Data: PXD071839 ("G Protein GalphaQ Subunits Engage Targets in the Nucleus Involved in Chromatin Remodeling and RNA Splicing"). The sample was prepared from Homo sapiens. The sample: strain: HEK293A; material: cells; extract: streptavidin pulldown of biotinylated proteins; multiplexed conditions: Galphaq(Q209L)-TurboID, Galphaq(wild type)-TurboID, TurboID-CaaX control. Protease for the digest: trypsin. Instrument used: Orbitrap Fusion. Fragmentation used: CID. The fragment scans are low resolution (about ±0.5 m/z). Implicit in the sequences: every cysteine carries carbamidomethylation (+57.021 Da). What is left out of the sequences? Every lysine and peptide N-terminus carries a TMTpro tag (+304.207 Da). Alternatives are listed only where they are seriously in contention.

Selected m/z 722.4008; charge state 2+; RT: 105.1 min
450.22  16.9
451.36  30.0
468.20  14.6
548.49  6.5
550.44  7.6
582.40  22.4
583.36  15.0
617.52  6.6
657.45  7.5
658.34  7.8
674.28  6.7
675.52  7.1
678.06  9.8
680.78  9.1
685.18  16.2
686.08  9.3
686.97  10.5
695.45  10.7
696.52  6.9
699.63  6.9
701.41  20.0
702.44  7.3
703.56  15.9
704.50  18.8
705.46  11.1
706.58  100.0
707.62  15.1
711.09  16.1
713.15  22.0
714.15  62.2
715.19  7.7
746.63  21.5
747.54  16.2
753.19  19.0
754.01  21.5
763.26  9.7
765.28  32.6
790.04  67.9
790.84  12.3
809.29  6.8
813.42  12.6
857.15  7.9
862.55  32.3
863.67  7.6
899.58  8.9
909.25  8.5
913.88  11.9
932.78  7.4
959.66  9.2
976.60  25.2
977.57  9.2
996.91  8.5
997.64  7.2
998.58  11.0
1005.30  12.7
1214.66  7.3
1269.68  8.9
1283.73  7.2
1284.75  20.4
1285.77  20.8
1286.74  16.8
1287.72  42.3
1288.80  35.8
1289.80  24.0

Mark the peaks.
765.28,y_7
862.55,y_8 +P
976.60,y_9 +N
468.20,b_1 +Y
582.40,b_2 +N
899.58,b_5 +PGY
998.58,b_6 +V
1269.68,b_9 +LAS
863.67,y_8 M+1
977.57,y_9 M+1

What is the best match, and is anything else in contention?
- YNPGYVLASR [0.99]

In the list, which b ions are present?
b1, b2, b5, b6 and b9.

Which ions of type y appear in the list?
y7, y8 and y9.

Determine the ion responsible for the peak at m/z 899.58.
At m/z 899.58 the ion is b_5, which denotes the first 5 residues (YNPGY), charge 1+.